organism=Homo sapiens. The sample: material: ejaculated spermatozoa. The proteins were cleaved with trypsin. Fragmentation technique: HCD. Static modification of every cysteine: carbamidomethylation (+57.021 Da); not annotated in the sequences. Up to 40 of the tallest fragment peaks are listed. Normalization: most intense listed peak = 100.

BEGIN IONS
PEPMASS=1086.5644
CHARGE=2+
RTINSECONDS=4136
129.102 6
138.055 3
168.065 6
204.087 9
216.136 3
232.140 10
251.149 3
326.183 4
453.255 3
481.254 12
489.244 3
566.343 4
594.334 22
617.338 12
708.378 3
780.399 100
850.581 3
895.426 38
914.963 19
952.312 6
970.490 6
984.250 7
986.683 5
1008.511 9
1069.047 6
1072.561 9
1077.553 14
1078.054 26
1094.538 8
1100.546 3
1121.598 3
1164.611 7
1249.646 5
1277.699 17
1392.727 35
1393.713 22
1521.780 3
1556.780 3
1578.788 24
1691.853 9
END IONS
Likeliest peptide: SKQHLGGSQQLLN[+0.9840]YKQEGR
Match probability: 99%
Also possible: nothing close
Chemical formula: C92H150N30O31
Share of listed intensity explained: 81%
Backbone bonds with an ion: 14 of 18
From protein: Semenogelin-2 (SEMG2, Q02383)
Taxon: Homo sapiens
Measured neutral mass: 2171.114 Da
Peak identities: 216.14 b2+, 232.14 y2+, 251.15 internal HL, 326.18 b3-H2O+, 453.26 a4+, 481.25 b4+, 489.24 y4+, 566.34 a5+, 594.33 b5+, 617.34 y5+, 708.38 b7+, 780.40 y6+, 895.43 y7+, 914.96 y16++, 970.49 y17-NH3++, 1008.51 y8+, 1077.55 parent-H2O++, 1078.05 parent-NH3++, 1121.60 y9+, 1164.61 b11+, 1249.65 y10+, 1277.70 b12+, 1392.73 b13+, 1521.78 y13+, 1578.79 y14+, 1691.85 y15+